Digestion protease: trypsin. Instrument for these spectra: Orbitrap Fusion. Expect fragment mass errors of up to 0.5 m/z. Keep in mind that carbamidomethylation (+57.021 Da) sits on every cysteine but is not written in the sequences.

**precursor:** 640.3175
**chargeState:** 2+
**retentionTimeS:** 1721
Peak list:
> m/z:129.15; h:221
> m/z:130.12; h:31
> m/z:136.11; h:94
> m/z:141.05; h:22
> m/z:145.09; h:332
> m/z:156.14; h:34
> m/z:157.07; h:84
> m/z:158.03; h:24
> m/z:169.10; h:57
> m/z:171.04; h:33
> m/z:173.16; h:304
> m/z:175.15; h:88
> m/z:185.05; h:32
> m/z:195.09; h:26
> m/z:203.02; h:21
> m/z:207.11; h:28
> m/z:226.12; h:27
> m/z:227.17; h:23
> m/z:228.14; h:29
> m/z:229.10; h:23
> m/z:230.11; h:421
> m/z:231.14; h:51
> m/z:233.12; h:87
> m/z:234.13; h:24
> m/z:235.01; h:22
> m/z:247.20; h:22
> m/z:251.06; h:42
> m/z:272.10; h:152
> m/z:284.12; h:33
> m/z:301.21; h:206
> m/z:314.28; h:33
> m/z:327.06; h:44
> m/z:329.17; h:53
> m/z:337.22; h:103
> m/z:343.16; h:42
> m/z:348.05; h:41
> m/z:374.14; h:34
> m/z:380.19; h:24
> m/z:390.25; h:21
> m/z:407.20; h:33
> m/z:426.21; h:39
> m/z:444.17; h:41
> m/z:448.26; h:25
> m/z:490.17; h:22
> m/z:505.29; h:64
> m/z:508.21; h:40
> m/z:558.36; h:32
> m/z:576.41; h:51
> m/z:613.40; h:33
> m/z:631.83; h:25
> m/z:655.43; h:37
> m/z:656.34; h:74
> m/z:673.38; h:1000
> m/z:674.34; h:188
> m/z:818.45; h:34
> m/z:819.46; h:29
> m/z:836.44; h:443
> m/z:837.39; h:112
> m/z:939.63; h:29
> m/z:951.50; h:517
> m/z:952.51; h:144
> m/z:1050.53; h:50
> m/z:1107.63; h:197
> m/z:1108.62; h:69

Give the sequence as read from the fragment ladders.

Precursor m/z 640.3175 at 2+ works out to 1278.620 Da neutral mass.

From a start of water plus a proton (19.018), the y ions read from the C-terminal end:
y1 175.15: +156.13 = R
y(n) 448.26: +273.11 = a gap consistent with C(+57.02) + L/I, or S + W
y(n) 505.29: +57.03 = G
y(n) 576.41: +71.12 = A
y(n) 673.38: +96.97 = P
y(n) 836.44: +163.06 = Y
y(n) 951.50: +115.06 = D
y(n) 1050.53: +99.03 = V
y(n) 1107.63: +57.10 = G
Difference between MH+ and the last y ion: 172.00 = a gap consistent with A + T, or D + G

The b series goes from the N-terminus, and its starting value is a proton (1.007):
b2 173.16: +172.15 = a gap consistent with A + T, or D + G
b3 230.11: +56.95 = G
b4 329.17: +99.06 = V
b5 444.17: +115.00 = D

From these steps alone: <172.15>GVDYPAG<273.11>R.

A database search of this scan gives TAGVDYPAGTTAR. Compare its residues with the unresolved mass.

TA accounts for the 172.15 gap (calc. 172.085).
TTA accounts for the 273.11 gap (calc. 273.132).
Peptide mass: 1278.620 Da (calculated).

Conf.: 99%
Explained peaks: 136.11 [Y immonium], 145.09 [a2], 157.07 [y1-18], 173.16 [b2], 175.15 [y1], 228.14 [y2-18], 230.11 [b3], 301.21 [a4], 329.17 [b4], 337.22 [y7(2+)], 426.21 [b5-18], 444.17 [b5], 448.26 [y4], 505.29 [y5], 558.36 [y6-18], 576.41 [y6], 655.43 [y7-18], 656.34 [y7-17], 673.38 [y7], 674.34 [y7 isotope], 818.45 [y8-18], 836.44 [y8], 837.39 [y8 isotope], 951.50 [y9], 952.51 [y9 isotope], 1050.53 [y10], 1107.63 [y11], 1108.62 [y11 isotope]